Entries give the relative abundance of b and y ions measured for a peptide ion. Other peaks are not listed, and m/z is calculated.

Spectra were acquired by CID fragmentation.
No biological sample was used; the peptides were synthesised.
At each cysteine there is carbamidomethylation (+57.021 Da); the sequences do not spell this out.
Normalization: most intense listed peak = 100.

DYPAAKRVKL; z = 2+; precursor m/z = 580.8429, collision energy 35
260.197 1 y2
279.098 2 b2
322.234 1 y5(2+)
357.753 1 y6(2+)
359.265 1 y3
376.150 16 b3
393.271 3 y7(2+)
441.798 100 y8(2+)
447.187 1 b4
451.248 1 b8(2+)
515.296 35 b9(2+)
515.366 35 y4
518.225 2 b5
523.329 63 y9(2+)
643.461 5 y5
646.320 1 b6
714.498 8 y6
785.536 6 y7
802.421 1 b7
882.588 12 y8
901.489 2 b8
1029.584 1 b9
1045.652 1 y9

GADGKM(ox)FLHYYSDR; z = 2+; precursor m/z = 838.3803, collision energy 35
244.093 2 b3
290.146 1 y2
301.114 4 b4
362.160 1 b7(2+)
377.178 9 y3
418.702 3 b8(2+)
429.209 7 b5
477.227 2 y7(2+)
487.232 7 b9(2+)
540.241 27 y4
576.245 8 b6
624.279 10 y9(2+)
688.327 11 y10(2+)
703.305 44 y5
716.838 100 y11(2+)
723.313 27 b7
751.324 7 b13(2+)
774.351 36 y12(2+)
840.363 3 y6
953.448 21 y7
973.456 26 b9
1100.516 31 y8
1136.519 12 b10
1247.551 18 y9
1299.583 8 b11
1386.615 2 b12
1432.668 3 y11
1501.642 19 b13
1547.695 1 y12

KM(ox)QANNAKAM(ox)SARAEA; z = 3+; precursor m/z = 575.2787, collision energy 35
219.098 1 y2
238.120 1 b4(2+)
259.140 1 y5(2+)
276.138 5 b2
290.135 1 y3
295.142 1 b5(2+)
302.656 1 y6(2+)
352.163 2 b6(2+)
376.174 1 y7(2+)
387.682 3 b7(2+)
404.196 1 b3
411.692 9 y8(2+)
451.729 2 b8(2+)
475.233 1 b4
475.740 9 y9(2+)
487.248 9 b9(2+)
511.258 13 y10(2+)
517.273 7 y5
560.766 5 b10(2+)
568.280 2 y11(2+)
589.276 1 b5
604.282 12 b11(2+)
604.305 12 y6
625.301 9 y12(2+)
639.800 3 b12(2+)
660.820 18 y13(2+)
703.319 5 b6
717.851 4 b13(2+)
724.849 31 y14(2+)
751.340 16 y7
753.369 2 b14(2+)
774.356 10 b7
798.367 100 y15(2+)
817.891 2 b15(2+)
822.377 34 y8
902.451 5 b8
950.472 4 y9
1021.510 1 y10
1135.552 1 y11
1249.595 1 y12
1320.632 1 y13

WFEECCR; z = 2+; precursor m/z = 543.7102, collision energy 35
175.119 5 y1
334.155 20 b2
335.150 15 y2
377.136 1 y5(2+)
450.671 2 y6(2+)
463.198 9 b3
495.180 25 y3
592.240 6 b4
624.223 27 y4
752.271 4 b5
753.265 100 y5
900.334 14 y6
912.302 1 b6

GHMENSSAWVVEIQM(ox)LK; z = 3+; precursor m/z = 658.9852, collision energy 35
195.088 2 b2
204.120 1 y3(2+)
260.197 11 y2
268.149 1 y4(2+)
285.110 2 b5(2+)
324.691 4 y5(2+)
326.128 4 b3
328.626 27 b6(2+)
372.142 6 b7(2+)
389.212 5 y6(2+)
407.232 39 y3
438.747 38 y7(2+)
455.171 5 b4
488.281 19 y8(2+)
500.701 30 b9(2+)
535.291 55 y4
550.235 100 b10(2+)
569.214 15 b5
581.320 30 y9(2+)
599.769 44 b11(2+)
616.839 18 y10(2+)
648.375 83 y5
660.355 1 y11(2+)
703.871 16 y12(2+)
720.832 30 b13(2+)
760.893 10 y13(2+)
777.417 76 y6
784.862 46 b14(2+)
814.315 41 b8
825.414 11 y14(2+)
858.379 57 b15(2+)
876.486 98 y7
890.934 7 y15(2+)
959.464 6 y16(2+)
975.554 22 y8
1000.394 27 b9
1099.463 25 b10
1161.634 5 y9
1198.531 3 b11
1232.671 1 y10
1327.574 4 b12

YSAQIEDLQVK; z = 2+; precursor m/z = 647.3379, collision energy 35
246.181 8 y2
251.103 12 b2
322.140 3 b3
366.200 1 y6(2+)
374.240 8 y3
422.742 1 y7(2+)
450.198 18 b4
486.772 2 y8(2+)
487.324 17 y4
522.290 20 y9(2+)
563.282 30 b5
565.806 4 y10(2+)
602.351 23 y5
692.325 7 b6
731.393 100 y6
807.352 8 b7
844.477 76 y7
920.436 8 b8
972.536 24 y8
1043.573 32 y9
1048.495 10 b9
1130.605 7 y10
1147.563 12 b10

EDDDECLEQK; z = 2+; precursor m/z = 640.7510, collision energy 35
245.077 10 b2
275.171 31 y2
339.168 1 y5(2+)
360.104 4 b3
404.214 63 y3
461.203 1 y7(2+)
475.131 5 b4
517.298 51 y4
518.716 16 y8(2+)
576.230 6 y9(2+)
604.173 19 b5
677.329 100 y5
764.204 4 b6
806.371 26 y6
877.288 12 b7
921.398 14 y7
1006.331 12 b8
1036.425 19 y8
1134.389 11 b9
1151.452 2 y9

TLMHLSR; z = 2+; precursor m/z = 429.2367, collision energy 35
175.119 3 y1
215.139 29 b2
242.123 1 b4(2+)
256.651 16 y4(2+)
262.151 14 y2
298.665 1 b5(2+)
322.171 89 y5(2+)
342.181 1 b6(2+)
346.180 3 b3
375.235 24 y3
378.713 15 y6(2+)
483.238 9 b4
512.294 50 y4
596.323 7 b5
643.334 100 y5
683.354 2 b6
756.419 1 y6

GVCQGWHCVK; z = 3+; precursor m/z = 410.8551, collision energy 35
147.113 9 y1
157.097 100 b2
246.181 30 y2
272.139 9 y4(2+)
317.128 20 b3
365.179 10 y5(2+)
393.689 52 y6(2+)
406.212 1 y3
413.177 1 b7(2+)
445.186 6 b4
457.719 61 y7(2+)
493.192 2 b8(2+)
502.208 3 b5
542.726 2 b9(2+)
543.271 11 y4
688.287 2 b6
729.350 3 y5
786.372 9 y6
825.346 1 b7
985.377 1 b8

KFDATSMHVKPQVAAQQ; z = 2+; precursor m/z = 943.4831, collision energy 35
275.135 1 y2
276.171 1 b2
346.172 1 y3
391.198 5 b3
417.209 3 y4
435.246 1 y8(2+)
462.235 1 b4
509.245 1 b9(2+)
516.278 2 y5
553.309 1 y10(2+)
563.282 2 b5
573.292 1 b10(2+)
644.336 1 y6
650.314 2 b6
662.346 1 y12(2+)
712.869 2 y13(2+)
735.382 6 b13(2+)
741.389 34 y7
748.388 5 y14(2+)
770.901 13 b14(2+)
781.355 11 b7
806.419 18 b15(2+)
869.484 35 y8
870.448 100 b16(2+)
879.436 21 y16(2+)
918.414 13 b8
968.552 8 y9
1017.482 50 b9
1105.611 16 y10
1145.577 37 b10
1236.652 4 y11
1242.630 1 b11
1323.684 5 y12
1370.688 5 b12
1424.731 4 y13
1469.757 8 b13
1495.769 8 y14
1540.794 6 b14
1610.796 1 y15
1611.831 9 b15
1739.890 1 b16
1757.864 1 y16

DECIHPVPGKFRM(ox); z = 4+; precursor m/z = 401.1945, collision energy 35
166.053 5 y1
235.115 8 y3(2+)
245.077 28 b2
251.135 16 y6(3+)
284.158 2 y7(3+)
299.163 2 y4(2+)
316.509 25 y8(3+)
322.154 3 y2
328.129 9 b5(2+)
362.196 74 y9(3+)
376.200 49 y6(2+)
376.655 49 b6(2+)
378.518 18 b10(3+)
399.890 1 y10(3+)
405.107 3 b3
425.734 9 y7(2+)
426.189 9 b7(2+)
427.541 3 b11(3+)
469.223 18 y3
474.260 100 y8(2+)
474.716 100 b8(2+)
496.248 21 y12(3+)
503.227 5 b9(2+)
518.192 7 b4
542.790 10 y9(2+)
567.274 2 b10(2+)
597.318 1 y4
599.332 2 y10(2+)
640.808 1 b11(2+)
654.339 1 y5
655.250 4 b5
679.347 1 y11(2+)
751.392 8 y6
752.303 3 b6
850.460 1 y7
851.372 1 b7
1005.446 1 b9

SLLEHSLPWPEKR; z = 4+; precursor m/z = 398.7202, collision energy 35
152.111 1 y2(2+)
175.119 1 y1
177.108 1 y4(3+)
201.123 7 b2
216.632 1 y3(2+)
239.134 1 y5(3+)
265.158 1 y4(2+)
271.485 1 y6(3+)
290.658 1 b5(2+)
303.214 1 y2
314.207 1 b3
334.174 1 b6(2+)
338.191 1 y8(3+)
358.198 1 y5(2+)
383.877 4 y9(3+)
390.716 7 b7(2+)
406.724 2 y6(2+)
426.891 4 y10(3+)
432.257 1 y3
439.243 1 b8(2+)
443.250 1 b4
464.586 100 y11(3+)
473.254 1 b12(3+)
502.281 4 y12(3+)
506.782 2 y8(2+)
529.309 2 y4
532.282 1 b9(2+)
575.312 1 y9(2+)
580.309 1 b5
639.833 1 y10(2+)
645.330 1 b11(2+)
667.341 1 b6
696.375 1 y11(2+)
709.377 1 b12(2+)
715.389 1 y5
752.917 1 y12(2+)
780.425 1 b7
812.441 1 y6
925.525 1 y7